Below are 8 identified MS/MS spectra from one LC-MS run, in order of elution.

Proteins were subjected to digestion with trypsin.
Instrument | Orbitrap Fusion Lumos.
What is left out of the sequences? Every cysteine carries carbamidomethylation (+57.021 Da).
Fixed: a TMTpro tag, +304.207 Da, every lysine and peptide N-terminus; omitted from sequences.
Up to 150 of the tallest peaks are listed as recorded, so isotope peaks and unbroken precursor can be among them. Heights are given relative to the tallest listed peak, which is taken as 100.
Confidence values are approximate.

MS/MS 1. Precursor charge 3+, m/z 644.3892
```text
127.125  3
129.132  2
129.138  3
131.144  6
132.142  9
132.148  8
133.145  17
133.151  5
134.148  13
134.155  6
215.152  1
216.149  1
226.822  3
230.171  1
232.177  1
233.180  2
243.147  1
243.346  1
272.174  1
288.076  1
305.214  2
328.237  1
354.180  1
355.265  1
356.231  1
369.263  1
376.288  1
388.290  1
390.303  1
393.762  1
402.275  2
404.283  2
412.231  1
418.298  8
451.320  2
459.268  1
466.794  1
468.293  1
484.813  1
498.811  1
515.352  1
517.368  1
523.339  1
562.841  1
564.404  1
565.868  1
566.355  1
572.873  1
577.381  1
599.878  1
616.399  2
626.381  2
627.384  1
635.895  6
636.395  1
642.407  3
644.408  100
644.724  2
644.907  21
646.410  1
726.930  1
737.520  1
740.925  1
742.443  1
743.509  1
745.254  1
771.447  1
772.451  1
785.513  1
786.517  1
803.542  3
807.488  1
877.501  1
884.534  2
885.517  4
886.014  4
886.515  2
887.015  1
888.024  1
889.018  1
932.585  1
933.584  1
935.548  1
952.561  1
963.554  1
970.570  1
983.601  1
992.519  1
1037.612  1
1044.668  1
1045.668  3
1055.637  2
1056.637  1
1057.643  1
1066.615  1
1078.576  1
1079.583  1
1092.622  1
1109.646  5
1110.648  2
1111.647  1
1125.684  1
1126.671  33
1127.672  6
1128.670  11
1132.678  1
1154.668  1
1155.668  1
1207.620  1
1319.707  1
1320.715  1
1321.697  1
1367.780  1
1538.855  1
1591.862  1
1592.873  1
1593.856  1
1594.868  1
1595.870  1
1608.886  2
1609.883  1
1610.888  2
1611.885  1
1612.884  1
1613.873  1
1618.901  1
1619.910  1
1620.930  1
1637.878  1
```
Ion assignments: 451.320 -> y1 +K; 564.404 -> y2 +L; 807.488 -> y4 +NE; 935.548 -> y5 +Q; 737.520 -> b1 +K; 369.263 -> b1++; 498.811 -> b3++ +QM; 562.841 -> b4++ +Q; 740.925 -> b7++ +NEL; 459.268 -> y5-H2O++; 305.214 -> tag ion; 127.125 -> reporter; 129.132 -> reporter; 129.138 -> reporter; 131.144 -> reporter; 132.142 -> reporter; 132.148 -> reporter; 133.145 -> reporter; 133.151 -> reporter; 134.148 -> reporter; 134.155 -> reporter
Best match: KQMQNELK
Confidence: probable

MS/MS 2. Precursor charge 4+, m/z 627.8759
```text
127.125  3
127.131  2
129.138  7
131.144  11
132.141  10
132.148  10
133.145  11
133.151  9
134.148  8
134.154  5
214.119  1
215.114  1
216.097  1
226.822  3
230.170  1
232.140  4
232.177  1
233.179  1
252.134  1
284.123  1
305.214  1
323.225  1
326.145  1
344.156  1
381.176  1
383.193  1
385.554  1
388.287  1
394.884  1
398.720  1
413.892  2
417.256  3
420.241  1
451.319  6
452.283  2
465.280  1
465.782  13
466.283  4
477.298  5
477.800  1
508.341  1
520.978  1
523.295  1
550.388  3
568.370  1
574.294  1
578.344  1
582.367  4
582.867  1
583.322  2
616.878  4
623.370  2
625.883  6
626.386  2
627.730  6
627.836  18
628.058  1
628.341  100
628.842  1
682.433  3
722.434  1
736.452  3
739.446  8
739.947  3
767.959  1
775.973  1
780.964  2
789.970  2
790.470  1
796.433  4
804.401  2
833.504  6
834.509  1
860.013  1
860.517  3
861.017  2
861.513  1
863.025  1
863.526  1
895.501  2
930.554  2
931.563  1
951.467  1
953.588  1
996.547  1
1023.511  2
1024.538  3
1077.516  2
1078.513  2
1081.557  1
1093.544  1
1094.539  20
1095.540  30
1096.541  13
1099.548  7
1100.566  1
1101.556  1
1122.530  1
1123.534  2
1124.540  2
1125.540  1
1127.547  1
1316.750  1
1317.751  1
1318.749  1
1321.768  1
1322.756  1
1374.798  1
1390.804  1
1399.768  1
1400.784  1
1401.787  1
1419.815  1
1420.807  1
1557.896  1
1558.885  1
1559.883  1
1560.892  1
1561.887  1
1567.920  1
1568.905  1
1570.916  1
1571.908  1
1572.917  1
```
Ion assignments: 451.319 -> y1 +K; 550.388 -> y2 +V; 736.452 -> y4 +GE; 833.504 -> y5 +P; 417.256 -> y5++; 930.554 -> y6 +P; 465.782 -> y6++; 420.241 -> b1 +D; 953.588 -> b3 +KT; 477.298 -> b3++; 582.367 -> b5++ +PL; 625.883 -> b6++ +S; 739.446 -> b8++ +LN; 789.970 -> b9++ +T; 616.878 -> b6-H2O++; 780.964 -> b9-H2O++; 623.370 -> prec-H2O++++; 252.134 -> internal PPG; 284.123 -> internal PGE; 381.176 -> internal PPGE; 383.193 -> internal PGEV; 305.214 -> tag ion; 127.125 -> reporter; 127.131 -> reporter; 129.138 -> reporter; 131.144 -> reporter; 132.141 -> reporter; 132.148 -> reporter; 133.145 -> reporter; 133.151 -> reporter; 134.148 -> reporter; 134.154 -> reporter; 466.283 -> y6++ isotope; 477.800 -> b3++ isotope; 582.867 -> b5++ isotope; 626.386 -> b6++ isotope; 739.947 -> b8++ isotope; 790.470 -> b9++ isotope; 834.509 -> y5 isotope; 931.563 -> y6 isotope
Best match: DKTPLSLNTPPGEVK
Confidence: secure
Probably mixed in: FMVNVEGR, 2+, precursor 628.34. Ions: 232.140 -> y2; 574.294 -> y5; 583.322 -> b2; 796.433 -> b4; 804.401 -> y7; 895.501 -> b5; 1024.538 -> b6

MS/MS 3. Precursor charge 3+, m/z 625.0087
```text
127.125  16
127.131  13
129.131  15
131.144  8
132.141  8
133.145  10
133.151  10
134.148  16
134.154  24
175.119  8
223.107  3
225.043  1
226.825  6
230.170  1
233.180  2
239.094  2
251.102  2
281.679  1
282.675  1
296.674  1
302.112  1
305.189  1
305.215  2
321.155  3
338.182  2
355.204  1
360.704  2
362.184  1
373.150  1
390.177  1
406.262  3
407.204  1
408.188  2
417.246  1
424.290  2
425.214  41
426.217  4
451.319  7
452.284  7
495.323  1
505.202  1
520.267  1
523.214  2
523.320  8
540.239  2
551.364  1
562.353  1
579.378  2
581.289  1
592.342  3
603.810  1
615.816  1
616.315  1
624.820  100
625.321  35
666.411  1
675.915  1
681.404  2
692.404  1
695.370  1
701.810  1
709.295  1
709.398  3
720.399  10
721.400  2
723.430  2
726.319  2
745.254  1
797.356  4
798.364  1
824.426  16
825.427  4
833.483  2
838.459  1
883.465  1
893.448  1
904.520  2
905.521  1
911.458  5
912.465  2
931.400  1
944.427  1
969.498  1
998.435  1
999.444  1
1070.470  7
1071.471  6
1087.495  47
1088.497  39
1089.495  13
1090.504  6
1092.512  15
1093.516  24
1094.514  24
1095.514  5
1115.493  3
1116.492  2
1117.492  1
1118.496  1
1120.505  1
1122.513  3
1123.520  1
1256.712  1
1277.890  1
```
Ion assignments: 451.319 -> y1 +K; 579.378 -> y2 +Q; 666.411 -> y3 +S; 723.430 -> y4 +G; 838.459 -> y5 +D; 969.498 -> y6 +M; 406.262 -> b1 +T; 592.342 -> b2 +W; 720.399 -> b3 +Q; 833.483 -> b4 +I; 904.520 -> b5 +A; 562.353 -> y2-NH3; 281.679 -> y2-NH3++; 692.404 -> a3; 305.215 -> tag ion; 127.125 -> reporter; 127.131 -> reporter; 129.131 -> reporter; 131.144 -> reporter; 132.141 -> reporter; 133.145 -> reporter; 133.151 -> reporter; 134.148 -> reporter; 134.154 -> reporter; 721.400 -> b3 isotope; 905.521 -> b5 isotope
Best match: TWQIAMDGSQK
Confidence: probable
Probably mixed in: FAWDSYR, 2+, precursor 624.82. Ions: 175.119 -> y1; 338.182 -> y2; 425.214 -> y3; 523.320 -> b2; 540.239 -> y4; 709.398 -> b3; 726.319 -> y5; 797.356 -> y6; 824.426 -> b4; 911.458 -> b5

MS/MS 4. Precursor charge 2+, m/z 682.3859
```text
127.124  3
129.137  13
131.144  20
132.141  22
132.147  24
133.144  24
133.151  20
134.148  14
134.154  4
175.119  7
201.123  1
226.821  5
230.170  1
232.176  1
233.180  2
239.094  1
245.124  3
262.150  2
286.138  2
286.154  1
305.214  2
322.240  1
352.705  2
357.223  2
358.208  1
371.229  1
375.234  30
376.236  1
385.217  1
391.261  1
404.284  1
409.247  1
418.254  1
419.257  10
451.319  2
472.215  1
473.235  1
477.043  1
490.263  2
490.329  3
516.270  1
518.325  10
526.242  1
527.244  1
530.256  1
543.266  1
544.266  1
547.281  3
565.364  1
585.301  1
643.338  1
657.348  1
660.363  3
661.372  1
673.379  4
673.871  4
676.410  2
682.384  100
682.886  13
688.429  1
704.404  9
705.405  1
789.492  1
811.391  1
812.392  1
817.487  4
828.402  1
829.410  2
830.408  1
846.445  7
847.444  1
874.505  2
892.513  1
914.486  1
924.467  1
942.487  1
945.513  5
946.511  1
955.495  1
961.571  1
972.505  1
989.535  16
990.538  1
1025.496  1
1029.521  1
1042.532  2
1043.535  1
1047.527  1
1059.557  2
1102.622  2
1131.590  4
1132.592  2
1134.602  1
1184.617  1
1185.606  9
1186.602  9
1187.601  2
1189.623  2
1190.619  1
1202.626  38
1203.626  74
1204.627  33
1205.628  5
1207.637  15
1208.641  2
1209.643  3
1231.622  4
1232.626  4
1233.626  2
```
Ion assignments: 175.119 -> y1 +R; 262.150 -> y2 +S; 375.234 -> y3 +I; 490.263 -> y4 +D; 547.281 -> y5 +G; 660.363 -> y6 +L; 846.445 -> y7 +W; 945.513 -> y8 +V; 419.257 -> b1 +N; 518.325 -> b2 +V; 704.404 -> b3 +W; 817.487 -> b4 +L; 874.505 -> b5 +G; 989.535 -> b6 +D; 1102.622 -> b7 +I; 245.124 -> y2-NH3; 357.223 -> y3-H2O; 358.208 -> y3-NH3; 473.235 -> y4-NH3; 530.256 -> y5-NH3; 643.338 -> y6-NH3; 972.505 -> b6-NH3; 391.261 -> a1; 490.329 -> a2; 676.410 -> a3; 789.492 -> a4; 673.379 -> prec-H2O++; 673.871 -> prec-NH3++; 682.384 -> prec++; 201.123 -> internal IS; 286.138 -> internal LGD; 286.154 -> internal VW; 472.215 -> internal WLGD; 305.214 -> tag ion; 127.124 -> reporter; 129.137 -> reporter; 131.144 -> reporter; 132.141 -> reporter; 132.147 -> reporter; 133.144 -> reporter; 133.151 -> reporter; 134.148 -> reporter; 134.154 -> reporter; 376.236 -> y3 isotope; 661.372 -> y6 isotope; 682.886 -> prec++ isotope; 705.405 -> b3 isotope; 847.444 -> y7 isotope; 946.511 -> y8 isotope; 990.538 -> b6 isotope
Best match: NVWLGDISR
Confidence: secure

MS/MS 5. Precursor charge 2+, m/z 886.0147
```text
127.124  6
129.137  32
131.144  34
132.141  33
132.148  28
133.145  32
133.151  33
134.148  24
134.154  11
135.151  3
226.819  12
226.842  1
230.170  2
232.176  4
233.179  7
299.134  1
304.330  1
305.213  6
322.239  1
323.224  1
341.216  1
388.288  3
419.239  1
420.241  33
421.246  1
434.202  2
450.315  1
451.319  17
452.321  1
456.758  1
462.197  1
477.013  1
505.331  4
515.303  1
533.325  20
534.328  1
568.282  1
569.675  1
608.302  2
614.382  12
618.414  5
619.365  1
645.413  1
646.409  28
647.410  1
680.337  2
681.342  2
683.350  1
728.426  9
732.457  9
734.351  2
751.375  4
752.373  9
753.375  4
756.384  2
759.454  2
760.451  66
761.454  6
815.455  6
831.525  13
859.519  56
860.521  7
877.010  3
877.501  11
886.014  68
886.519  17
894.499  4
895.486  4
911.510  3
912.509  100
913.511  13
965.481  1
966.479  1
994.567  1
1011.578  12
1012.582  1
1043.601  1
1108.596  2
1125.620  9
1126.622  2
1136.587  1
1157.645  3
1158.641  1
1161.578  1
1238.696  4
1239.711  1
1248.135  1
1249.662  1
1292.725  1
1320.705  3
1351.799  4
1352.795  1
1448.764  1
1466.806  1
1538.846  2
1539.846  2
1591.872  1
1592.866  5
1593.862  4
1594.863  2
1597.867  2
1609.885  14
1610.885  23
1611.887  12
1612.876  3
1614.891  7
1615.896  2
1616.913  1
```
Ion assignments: 451.319 -> y1 +K; 614.382 -> y2 +Y; 728.426 -> y3 +N; 815.455 -> y4 +S; 912.509 -> y5 +P; 456.758 -> y5++; 1011.578 -> y6 +V; 1125.620 -> y7 +N; 1238.696 -> y8 +L; 1351.799 -> y9 +L; 420.241 -> b1 +D; 533.325 -> b2 +L; 646.409 -> b3 +L; 760.451 -> b4 +N; 859.519 -> b5 +V; 1043.601 -> b7 +PS; 1157.645 -> b8 +N; 1320.705 -> b9 +Y; 894.499 -> y5-H2O; 895.486 -> y5-NH3; 1108.596 -> y7-NH3; 505.331 -> a2; 618.414 -> a3; 732.457 -> a4; 831.525 -> a5; 877.010 -> prec-H2O++; 877.501 -> prec-NH3++; 886.014 -> prec++; 299.134 -> internal PSN; 341.216 -> internal LLN; 462.197 -> internal PSNY; 305.213 -> tag ion; 127.124 -> reporter; 129.137 -> reporter; 131.144 -> reporter; 132.141 -> reporter; 132.148 -> reporter; 133.145 -> reporter; 133.151 -> reporter; 134.148 -> reporter; 134.154 -> reporter; 135.151 -> reporter; 421.246 -> b1 isotope; 452.321 -> y1 isotope; 534.328 -> b2 isotope; 647.410 -> b3 isotope; 761.454 -> b4 isotope; 860.521 -> b5 isotope; 886.519 -> prec++ isotope; 913.511 -> y5 isotope; 1012.582 -> y6 isotope; 1126.622 -> y7 isotope; 1158.641 -> b8 isotope; 1352.795 -> y9 isotope
Best match: DLLNVPSNYK
Confidence: secure

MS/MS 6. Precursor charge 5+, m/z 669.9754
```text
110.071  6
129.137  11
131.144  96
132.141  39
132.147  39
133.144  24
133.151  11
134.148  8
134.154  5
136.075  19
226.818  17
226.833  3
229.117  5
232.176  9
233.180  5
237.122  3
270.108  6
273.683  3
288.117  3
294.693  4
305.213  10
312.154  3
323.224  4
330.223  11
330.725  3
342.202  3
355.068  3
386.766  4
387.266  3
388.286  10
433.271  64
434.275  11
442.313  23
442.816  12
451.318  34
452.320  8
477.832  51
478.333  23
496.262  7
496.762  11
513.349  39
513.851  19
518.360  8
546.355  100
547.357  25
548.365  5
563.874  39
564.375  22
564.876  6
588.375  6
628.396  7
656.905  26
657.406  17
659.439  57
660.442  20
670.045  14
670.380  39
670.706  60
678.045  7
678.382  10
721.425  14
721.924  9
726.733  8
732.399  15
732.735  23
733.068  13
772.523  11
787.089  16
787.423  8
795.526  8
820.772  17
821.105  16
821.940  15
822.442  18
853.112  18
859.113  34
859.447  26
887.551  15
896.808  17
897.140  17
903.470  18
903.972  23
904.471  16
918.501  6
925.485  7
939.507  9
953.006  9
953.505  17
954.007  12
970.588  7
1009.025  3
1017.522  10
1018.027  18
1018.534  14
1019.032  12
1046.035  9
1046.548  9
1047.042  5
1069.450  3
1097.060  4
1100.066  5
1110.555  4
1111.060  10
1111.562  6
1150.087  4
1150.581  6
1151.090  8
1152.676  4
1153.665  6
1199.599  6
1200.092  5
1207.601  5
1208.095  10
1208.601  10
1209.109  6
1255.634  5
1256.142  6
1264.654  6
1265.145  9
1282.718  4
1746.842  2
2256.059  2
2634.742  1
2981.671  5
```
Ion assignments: 451.318 -> y1 +K; 442.313 -> y2++ +K; 477.832 -> y3++ +A; 513.349 -> y4++ +A; 563.874 -> y5++ +T; 628.396 -> y6++ +E; 656.905 -> y7++ +G; 721.425 -> y8++ +E; 678.045 -> y13+++; 732.399 -> y14+++ +Y; 433.271 -> b1 +Q; 546.355 -> b2 +I; 659.439 -> b3 +L; 772.523 -> b4 +L; 887.551 -> b5 +D; 821.940 -> b11++; 903.470 -> b12++ +Y; 953.006 -> b13++ +V; 1017.522 -> b14++ +E; 1046.035 -> b15++ +G; 1110.555 -> b16++ +E; 970.588 -> b6-H2O; 518.360 -> a2; 229.117 -> internal LD; 270.108 -> internal GET-H2O; 288.117 -> internal GET; 342.202 -> internal LLD; 136.075 -> immonium Y; 305.213 -> tag ion; 129.137 -> reporter; 131.144 -> reporter; 132.141 -> reporter; 132.147 -> reporter; 133.144 -> reporter; 133.151 -> reporter; 134.148 -> reporter; 134.154 -> reporter; 434.275 -> b1 isotope; 442.816 -> y2++ isotope; 452.320 -> y1 isotope; 478.333 -> y3++ isotope; 513.851 -> y4++ isotope; 547.357 -> b2 isotope; 548.365 -> b2 2nd isotope; 564.375 -> y5++ isotope; 564.876 -> y5++ 2nd isotope; 657.406 -> y7++ isotope; 660.442 -> b3 isotope; 678.382 -> y13+++ isotope; 721.924 -> y8++ isotope; 732.735 -> y14+++ isotope; 733.068 -> y14+++ 2nd isotope; 822.442 -> b11++ isotope; 903.972 -> b12++ isotope; 904.471 -> b12++ 2nd isotope; 953.505 -> b13++ isotope; 954.007 -> b13++ 2nd isotope; 1018.027 -> b14++ isotope; 1018.534 -> b14++ 2nd isotope; 1019.032 -> b14++ 3rd isotope; 1111.060 -> b16++ isotope; 1111.562 -> b16++ 2nd isotope
Best match: QILLDTYYGRDYVEGETAAKK
Confidence: secure

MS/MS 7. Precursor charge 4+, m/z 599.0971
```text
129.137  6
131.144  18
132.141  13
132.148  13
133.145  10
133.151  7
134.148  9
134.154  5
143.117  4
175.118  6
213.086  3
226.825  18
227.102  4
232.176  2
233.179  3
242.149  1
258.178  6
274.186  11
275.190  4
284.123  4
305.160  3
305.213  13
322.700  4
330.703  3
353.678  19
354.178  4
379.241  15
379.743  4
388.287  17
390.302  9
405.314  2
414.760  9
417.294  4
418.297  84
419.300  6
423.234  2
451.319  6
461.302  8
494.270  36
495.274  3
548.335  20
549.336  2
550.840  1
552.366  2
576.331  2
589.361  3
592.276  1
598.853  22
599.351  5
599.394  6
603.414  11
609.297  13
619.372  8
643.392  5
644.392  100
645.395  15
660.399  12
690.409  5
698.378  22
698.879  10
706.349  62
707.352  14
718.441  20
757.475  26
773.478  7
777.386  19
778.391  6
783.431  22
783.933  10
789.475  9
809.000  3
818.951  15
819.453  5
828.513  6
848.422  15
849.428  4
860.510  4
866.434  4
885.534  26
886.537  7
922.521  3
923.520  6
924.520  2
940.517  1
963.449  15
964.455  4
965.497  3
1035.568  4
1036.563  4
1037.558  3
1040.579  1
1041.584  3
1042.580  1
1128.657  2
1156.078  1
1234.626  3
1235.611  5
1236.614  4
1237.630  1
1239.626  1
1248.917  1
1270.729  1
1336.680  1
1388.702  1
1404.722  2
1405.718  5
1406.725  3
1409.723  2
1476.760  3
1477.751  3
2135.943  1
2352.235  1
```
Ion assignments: 175.118 -> y1 +R; 423.234 -> y3 +TF; 494.270 -> y4 +A; 609.297 -> y5 +D; 706.349 -> y6 +P; 353.678 -> y6++; 777.386 -> y7 +A; 848.422 -> y8 +A; 963.449 -> y9 +D; 698.378 -> y10++ +K; 783.431 -> y12++ +GI; 818.951 -> y13++ +A; 418.297 -> b1 +I; 644.392 -> b3 +PE; 757.475 -> b4 +L; 828.513 -> b5 +A; 885.534 -> b6 +G; 773.478 -> b9++ +IKD; 809.000 -> b10++ +A; 305.160 -> y2-NH3; 592.276 -> y5-NH3; 390.302 -> a1; 213.086 -> internal PD; 227.102 -> internal PE; 242.149 -> internal LAG; 284.123 -> internal APD; 548.335 -> internal KD; 603.414 -> internal GIK; 619.372 -> internal KDA; 690.409 -> internal KDAA; 718.441 -> internal GIKD; 305.213 -> tag ion; 129.137 -> reporter; 131.144 -> reporter; 132.141 -> reporter; 132.148 -> reporter; 133.145 -> reporter; 133.151 -> reporter; 134.148 -> reporter; 134.154 -> reporter; 354.178 -> y6++ isotope; 419.300 -> b1 isotope; 495.274 -> y4 isotope; 549.336 -> internal KD isotope; 645.395 -> b3 isotope; 698.879 -> y10++ isotope; 707.352 -> y6 isotope; 778.391 -> y7 isotope; 783.933 -> y12++ isotope; 819.453 -> y13++ isotope; 849.428 -> y8 isotope; 886.537 -> b6 isotope; 964.455 -> y9 isotope
Best match: IPELAGIKDAAPDATFR
Confidence: secure

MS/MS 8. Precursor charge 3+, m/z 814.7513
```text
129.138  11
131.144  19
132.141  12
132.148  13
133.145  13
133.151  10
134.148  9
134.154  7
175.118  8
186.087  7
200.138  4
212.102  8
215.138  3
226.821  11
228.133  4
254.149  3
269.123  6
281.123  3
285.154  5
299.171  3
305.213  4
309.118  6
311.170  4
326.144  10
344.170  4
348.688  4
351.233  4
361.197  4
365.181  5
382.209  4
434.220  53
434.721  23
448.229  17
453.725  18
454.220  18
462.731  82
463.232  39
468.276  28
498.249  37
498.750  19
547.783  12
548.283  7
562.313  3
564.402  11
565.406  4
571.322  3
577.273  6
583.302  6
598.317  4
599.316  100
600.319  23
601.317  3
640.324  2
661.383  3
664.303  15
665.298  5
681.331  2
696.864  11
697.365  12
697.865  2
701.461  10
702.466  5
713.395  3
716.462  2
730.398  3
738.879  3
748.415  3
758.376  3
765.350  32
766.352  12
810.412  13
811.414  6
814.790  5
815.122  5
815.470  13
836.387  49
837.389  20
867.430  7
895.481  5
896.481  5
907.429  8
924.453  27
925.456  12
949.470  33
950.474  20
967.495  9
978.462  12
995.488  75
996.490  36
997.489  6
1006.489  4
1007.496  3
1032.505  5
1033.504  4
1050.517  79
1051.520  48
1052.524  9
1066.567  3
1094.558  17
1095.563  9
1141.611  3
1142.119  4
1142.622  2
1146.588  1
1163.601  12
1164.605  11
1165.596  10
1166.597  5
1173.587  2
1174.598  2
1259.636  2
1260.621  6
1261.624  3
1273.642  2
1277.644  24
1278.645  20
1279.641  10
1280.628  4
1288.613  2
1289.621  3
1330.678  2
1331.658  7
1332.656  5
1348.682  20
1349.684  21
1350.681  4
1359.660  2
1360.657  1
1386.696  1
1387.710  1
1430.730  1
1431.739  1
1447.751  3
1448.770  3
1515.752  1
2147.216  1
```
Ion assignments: 175.118 -> y1 +R; 361.197 -> y2 +W; 448.229 -> y3 +S; 577.273 -> y4 +E; 664.303 -> y5 +S; 765.350 -> y6 +T; 836.387 -> y7 +A; 949.470 -> y8 +L; 1050.517 -> y9 +T; 1163.601 -> y10 +I; 1277.644 -> y11 +N; 1348.682 -> y12 +A; 1447.751 -> y13 +V; 468.276 -> b1 +Y; 599.316 -> b2 +M; 810.412 -> b4 +PN; 867.430 -> b5 +G; 924.453 -> b6 +G; 995.488 -> b7 +A; 1094.558 -> b8 +V; 344.170 -> y2-NH3; 1032.505 -> y9-H2O; 1259.636 -> y11-H2O; 1260.621 -> y11-NH3; 1330.678 -> y12-H2O; 1331.658 -> y12-NH3; 1430.730 -> y13-NH3; 907.429 -> b6-NH3; 978.462 -> b7-NH3; 571.322 -> a2; 967.495 -> a7; 1066.567 -> a8; 186.087 -> internal AN; 200.138 -> internal NI-CO; 212.102 -> internal PN; 215.138 -> internal IT; 228.133 -> internal NI; 269.123 -> internal PNG; 285.154 -> internal VAN; 299.171 -> internal ANI; 326.144 -> internal PNGG; 305.213 -> tag ion; 129.138 -> reporter; 131.144 -> reporter; 132.141 -> reporter; 132.148 -> reporter; 133.145 -> reporter; 133.151 -> reporter; 134.148 -> reporter; 134.154 -> reporter; 600.319 -> b2 isotope; 601.317 -> b2 2nd isotope; 766.352 -> y6 isotope; 811.414 -> b4 isotope; 837.389 -> y7 isotope; 925.456 -> b6 isotope; 950.474 -> y8 isotope; 996.490 -> b7 isotope; 997.489 -> b7 2nd isotope; 1033.504 -> y9-H2O isotope; 1051.520 -> y9 isotope; 1052.524 -> y9 2nd isotope; 1095.563 -> b8 isotope; 1164.605 -> y10 isotope; 1261.624 -> y11-NH3 isotope; 1278.645 -> y11 isotope; 1279.641 -> y11 2nd isotope; 1332.656 -> y12-NH3 isotope; 1349.684 -> y12 isotope; 1350.681 -> y12 2nd isotope; 1431.739 -> y13-NH3 isotope
Best match: YMPNGGAVANITLATSESWR
Confidence: secure
Probably mixed in: QEVSFVYDNQLLHLK, 3+, precursor 814.46. Ions: 562.313 -> b2; 564.402 -> y2; 661.383 -> b3; 701.461 -> y3; 748.415 -> b4; 895.481 -> b5